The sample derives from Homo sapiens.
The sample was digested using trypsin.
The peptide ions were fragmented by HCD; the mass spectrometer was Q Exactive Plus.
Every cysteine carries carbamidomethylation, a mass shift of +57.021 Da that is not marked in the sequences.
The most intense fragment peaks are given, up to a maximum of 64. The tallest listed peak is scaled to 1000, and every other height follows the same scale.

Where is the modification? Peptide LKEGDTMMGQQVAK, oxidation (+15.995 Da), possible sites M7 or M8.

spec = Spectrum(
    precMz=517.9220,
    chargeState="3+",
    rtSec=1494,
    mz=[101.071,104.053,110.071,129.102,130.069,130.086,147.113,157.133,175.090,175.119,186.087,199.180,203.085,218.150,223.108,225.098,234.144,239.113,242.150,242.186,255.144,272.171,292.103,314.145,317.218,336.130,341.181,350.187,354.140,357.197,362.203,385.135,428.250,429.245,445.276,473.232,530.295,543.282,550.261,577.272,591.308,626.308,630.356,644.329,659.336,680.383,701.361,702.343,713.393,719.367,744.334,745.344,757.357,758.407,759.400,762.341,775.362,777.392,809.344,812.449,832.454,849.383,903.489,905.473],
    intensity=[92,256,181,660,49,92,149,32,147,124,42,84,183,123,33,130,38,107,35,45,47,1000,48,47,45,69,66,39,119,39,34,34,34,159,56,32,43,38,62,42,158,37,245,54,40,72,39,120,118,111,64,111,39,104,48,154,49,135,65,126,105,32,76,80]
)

The signal assigned to b7 at 775.362 and y7 at 777.392 is compatible with M8 and not with M7. Result: site M8, LKEGDTMM[+15.9949]GQQVAK.

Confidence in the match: almost certain
Assigned peaks:
- 147.113: y1
- 218.150: y2
- 317.218: y3
- 445.276: y4
- 630.356: y6
- 777.392: y7
- 242.186: b2
- 428.250: b4
- 543.282: b5
- 644.329: b6
- 775.362: b7
- 129.102: y1-H2O
- 130.086: y1-NH3
- 713.393: y7-CH4SO
- 626.308: b6-H2O
- 757.357: b7-H2O
- 314.145: int. GQQ
- 101.071: immonium Q
- 104.053: immonium M